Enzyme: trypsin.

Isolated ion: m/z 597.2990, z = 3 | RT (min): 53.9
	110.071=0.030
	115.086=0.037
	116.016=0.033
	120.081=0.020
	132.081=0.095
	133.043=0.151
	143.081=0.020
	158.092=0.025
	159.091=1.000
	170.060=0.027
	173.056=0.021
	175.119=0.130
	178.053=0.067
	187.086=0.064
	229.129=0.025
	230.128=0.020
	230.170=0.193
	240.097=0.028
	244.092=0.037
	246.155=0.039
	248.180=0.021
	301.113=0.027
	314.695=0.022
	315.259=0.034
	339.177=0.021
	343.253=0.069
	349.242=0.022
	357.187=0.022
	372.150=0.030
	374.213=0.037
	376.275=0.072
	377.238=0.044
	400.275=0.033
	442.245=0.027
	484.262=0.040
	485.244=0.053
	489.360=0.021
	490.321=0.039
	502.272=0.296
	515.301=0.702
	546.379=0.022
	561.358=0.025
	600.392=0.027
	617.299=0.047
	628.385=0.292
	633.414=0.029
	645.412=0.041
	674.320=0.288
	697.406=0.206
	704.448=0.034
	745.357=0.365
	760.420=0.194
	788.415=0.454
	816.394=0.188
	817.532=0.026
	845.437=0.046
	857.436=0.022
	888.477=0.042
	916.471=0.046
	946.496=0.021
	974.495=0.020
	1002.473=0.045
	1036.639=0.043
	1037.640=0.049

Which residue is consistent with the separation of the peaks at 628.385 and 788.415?
Gap: 160.030 | Match: cysteine (C) with carbamidomethylation | Residue mass: 160.031

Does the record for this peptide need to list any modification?
Yes. Reportable: a TMT 6/10/11-plex tag on the N-terminus and carbamidomethylation on C5.

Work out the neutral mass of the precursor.
That works out to 1788.875 Da: (m/z − 1.00728) × 3.

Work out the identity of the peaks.
175.119 y1 +R; 246.155 y2 +A; 374.213 y3 +Q; 502.272 y4 +Q; 617.299 y5 +D; 674.320 y6 +G; 745.357 y7 +A; 816.394 y8 +A; 1002.473 y9 +W; 343.253 b1 +[TMT6plex]-I; 400.275 b2 +G; 515.301 b3 +D; 628.385 b4 +L; 788.415 b5 +C[Carbamidomethyl]; 974.495 b6 +W; 158.092 y1-NH3; 229.129 y2-NH3; 357.187 y3-NH3; 484.262 y4-H2O; 485.244 y4-NH3; 315.259 a1; 600.392 a4; 760.420 a5; 946.496 a6; 115.086 int(AA-CO); 143.081 int(AA); 173.056 int(GD); 244.092 int(DQ); 301.113 int(GDQ); 372.150 int(DQQ); 133.043 immonium C(cam); 159.091 immonium W; 230.170 tag ion

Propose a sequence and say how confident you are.
1) [TMT6plex]-IGDLC[Carbamidomethyl]WAAGDQQAR (0.99)